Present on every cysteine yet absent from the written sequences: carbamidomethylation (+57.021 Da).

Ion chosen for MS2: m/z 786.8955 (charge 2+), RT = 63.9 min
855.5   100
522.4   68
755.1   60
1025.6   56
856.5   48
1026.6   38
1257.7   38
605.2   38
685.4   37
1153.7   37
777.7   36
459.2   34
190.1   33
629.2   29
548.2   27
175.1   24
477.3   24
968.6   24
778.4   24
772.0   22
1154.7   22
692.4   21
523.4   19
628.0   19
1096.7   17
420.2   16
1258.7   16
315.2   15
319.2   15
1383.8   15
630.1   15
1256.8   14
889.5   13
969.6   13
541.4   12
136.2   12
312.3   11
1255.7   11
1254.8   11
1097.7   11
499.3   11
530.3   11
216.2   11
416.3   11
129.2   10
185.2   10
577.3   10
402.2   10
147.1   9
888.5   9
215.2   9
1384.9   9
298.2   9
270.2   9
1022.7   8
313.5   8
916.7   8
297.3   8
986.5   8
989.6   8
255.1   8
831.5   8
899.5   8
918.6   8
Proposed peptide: (ac)-M(ox)ETGAGIGLYPLHR
Estimated probability: 0.99
Other contenders: n/a
Elemental formula: C69H109N19O21S
Calculated mass: 1571.7766 Da
Precursor error: -0.1 ppm
Share of listed intensity explained: 67%
Species: Arabidopsis thaliana
Stretches of unproven order: G8-L9, P11-L12
Explained peaks:
855.5   100 y7
522.4   68 y4
755.1   60 n/a
1025.6   56 y9
856.5   48 y7 13C
1026.6   38 y9 13C
1257.7   38 n/a
605.2   38 b6
685.4   37 y5
1153.7   37 y11
777.7   36 prec-H2O++
459.2   34 b4-H2O
190.1   33 b1
629.2   29 n/a
548.2   27 b5
175.1   24 y1
477.3   24 b4
968.6   24 y8
778.4   24 n/a
772.0   22 n/a
1154.7   22 y11 13C
692.4   21 y13++
523.4   19 y4 13C
628.0   19 y12++
1096.7   17 y10
420.2   16 b3
1258.7   16 n/a
315.2   15 n/a
319.2   15 b2
1383.8   15 y13
630.1   15 n/a
1256.8   14 n/a
889.5   13 n/a
969.6   13 y8 13C
541.4   12 n/a
136.2   12 imm. Y
312.3   11 y2
1255.7   11 n/a
1254.8   11 y12
1097.7   11 y10 13C
499.3   11 n/a
530.3   11 b5-H2O
216.2   11 n/a
416.3   11 n/a
129.2   10 n/a
185.2   10 n/a
577.3   10 a6
402.2   10 b3-H2O
147.1   9 n/a
888.5   9 b9
215.2   9 n/a
1384.9   9 y13 13C
298.2   9 n/a
270.2   9 n/a
1022.7   8 n/a
313.5   8 n/a
916.7   8 n/a
297.3   8 n/a
986.5   8 n/a
989.6   8 n/a
255.1   8 n/a
831.5   8 n/a
899.5   8 n/a
918.6   8 n/a

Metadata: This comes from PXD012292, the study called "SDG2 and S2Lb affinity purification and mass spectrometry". The sample was taken from Arabidopsis thaliana. Affinity purification-mass spectrometry was used to identify proteins interacting with the Arabidopsis histone H3K4 methyltransferase SDG2 and the COMPASS-like subunit S2Lb. Immunoprecipitates from myc-SDG2 and S2Lb-GFP expressing seedlings were compared with wild-type seedling controls across biological replicates. Experimental condition: material: seedlings; time: 10 days old. Proteins were cut into peptides with trypsin. Mass spectrometer used: Orbitrap Fusion. MS2 resolution: low (0.5 m/z tolerance).